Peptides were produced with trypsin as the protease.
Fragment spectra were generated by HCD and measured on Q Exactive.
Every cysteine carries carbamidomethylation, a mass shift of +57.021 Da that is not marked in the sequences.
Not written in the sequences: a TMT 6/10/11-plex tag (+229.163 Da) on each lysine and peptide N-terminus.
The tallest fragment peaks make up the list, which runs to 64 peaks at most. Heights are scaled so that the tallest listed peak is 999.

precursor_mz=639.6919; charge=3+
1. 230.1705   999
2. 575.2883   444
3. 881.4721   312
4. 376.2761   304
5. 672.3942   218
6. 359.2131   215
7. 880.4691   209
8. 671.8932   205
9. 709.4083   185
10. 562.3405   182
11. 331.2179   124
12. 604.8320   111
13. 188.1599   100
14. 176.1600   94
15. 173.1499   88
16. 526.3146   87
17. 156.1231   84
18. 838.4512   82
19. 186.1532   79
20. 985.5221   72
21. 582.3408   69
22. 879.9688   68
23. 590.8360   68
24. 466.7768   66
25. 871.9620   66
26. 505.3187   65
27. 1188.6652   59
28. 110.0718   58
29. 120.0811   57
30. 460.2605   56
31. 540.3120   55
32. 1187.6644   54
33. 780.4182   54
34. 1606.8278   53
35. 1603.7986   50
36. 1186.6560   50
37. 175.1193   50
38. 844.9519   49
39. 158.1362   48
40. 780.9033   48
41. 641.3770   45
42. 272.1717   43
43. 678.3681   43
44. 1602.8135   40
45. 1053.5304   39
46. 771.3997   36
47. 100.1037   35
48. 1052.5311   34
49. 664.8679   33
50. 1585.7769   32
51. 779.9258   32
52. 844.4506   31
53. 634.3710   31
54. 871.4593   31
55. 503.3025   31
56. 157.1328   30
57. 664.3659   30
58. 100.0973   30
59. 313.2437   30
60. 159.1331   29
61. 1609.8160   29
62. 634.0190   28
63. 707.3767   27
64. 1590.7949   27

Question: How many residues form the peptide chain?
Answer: 10 residues in total.

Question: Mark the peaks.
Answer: 376.2761 y1+ +K; 505.3187 y2+ +E; 562.3405 y3+ +G; 709.4083 y4+ +F; 838.4512 y5+ +E; 985.5221 y6+ +F; 671.8932 y7++ +K; 779.9258 y9++ +TD; 359.2131 b1+ +E; 460.2605 b2+ +T; 575.2883 b3+ +D; 466.7768 b4++ +K; 540.3120 b5++ +F; 604.8320 b6++ +E; 678.3681 b7++ +F; 771.3997 b9++ +GE; 331.2179 a1+; 634.0190 parent-NH3+++; 120.0811 Imm-F; 230.1705 tag ion; 672.3942 y7++ M+1

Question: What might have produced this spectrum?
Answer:
1. ETDKFEFGEK [99%]